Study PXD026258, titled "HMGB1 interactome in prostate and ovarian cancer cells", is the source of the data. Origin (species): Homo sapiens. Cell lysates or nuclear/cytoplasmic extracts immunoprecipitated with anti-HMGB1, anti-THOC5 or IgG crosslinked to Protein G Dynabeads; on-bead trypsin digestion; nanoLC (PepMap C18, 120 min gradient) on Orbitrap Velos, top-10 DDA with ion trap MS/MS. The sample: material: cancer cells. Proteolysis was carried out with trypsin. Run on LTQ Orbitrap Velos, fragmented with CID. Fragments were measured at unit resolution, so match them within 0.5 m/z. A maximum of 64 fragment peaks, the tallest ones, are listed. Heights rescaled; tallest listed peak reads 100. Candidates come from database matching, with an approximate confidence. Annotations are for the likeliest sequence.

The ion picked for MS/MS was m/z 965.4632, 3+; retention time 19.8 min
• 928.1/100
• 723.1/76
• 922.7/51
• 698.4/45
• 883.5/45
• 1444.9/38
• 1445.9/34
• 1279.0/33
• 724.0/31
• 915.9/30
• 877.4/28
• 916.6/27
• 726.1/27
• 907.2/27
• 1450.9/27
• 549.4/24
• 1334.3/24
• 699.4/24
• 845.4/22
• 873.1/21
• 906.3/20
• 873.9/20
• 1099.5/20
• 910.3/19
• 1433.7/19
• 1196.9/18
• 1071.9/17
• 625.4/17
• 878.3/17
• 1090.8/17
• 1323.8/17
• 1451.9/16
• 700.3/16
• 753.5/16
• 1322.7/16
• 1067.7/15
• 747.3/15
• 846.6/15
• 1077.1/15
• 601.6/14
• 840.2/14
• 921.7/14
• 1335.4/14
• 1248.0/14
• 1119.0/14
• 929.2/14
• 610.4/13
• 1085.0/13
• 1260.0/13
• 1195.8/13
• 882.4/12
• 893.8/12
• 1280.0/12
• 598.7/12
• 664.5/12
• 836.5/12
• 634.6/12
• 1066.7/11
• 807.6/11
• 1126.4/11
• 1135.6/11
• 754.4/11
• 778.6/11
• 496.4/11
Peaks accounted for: 698.4 -> y6, 1444.9 -> y12, 723.1 -> y12^2+, 1071.9 -> y18^2+, 1135.6 -> y19^2+ +Q, 1279.0 -> y22^2+ +GTQ, 928.1 -> y24^3+ +PQ, 625.4 -> b6, 753.5 -> b7 +Q, 1066.7 -> b10 +GQQ, 1322.7 -> b12 +QQ, 1450.9 -> b13 +Q, 726.1 -> b13^2+, 1099.5 -> b19^2+, 1323.8 -> b23^2+, 915.9 -> b24^3+ +V, 496.4 -> y4-H2O, 893.8 -> b16-H2O^2+, 699.4 -> y6 M+1, 1445.9 -> y12 M+1, 1451.9 -> b13 M+1
Candidates, best first: {"IPQGTQQGQQQQQPQQQQHPSQHVM": 0.90}
Modifications: none | Elemental formula: C119H188N42O41S | Calculated mass: 2893.3638 Da | Error: +1.4 ppm | Explained intensity: 44% | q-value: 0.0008 | Organism: Homo sapiens | Specificity: one end was not made by the enzyme | Residues whose order the peaks leave open: P2-Q3, G4-Q6, G8-Q10, P14-H19, P20-H23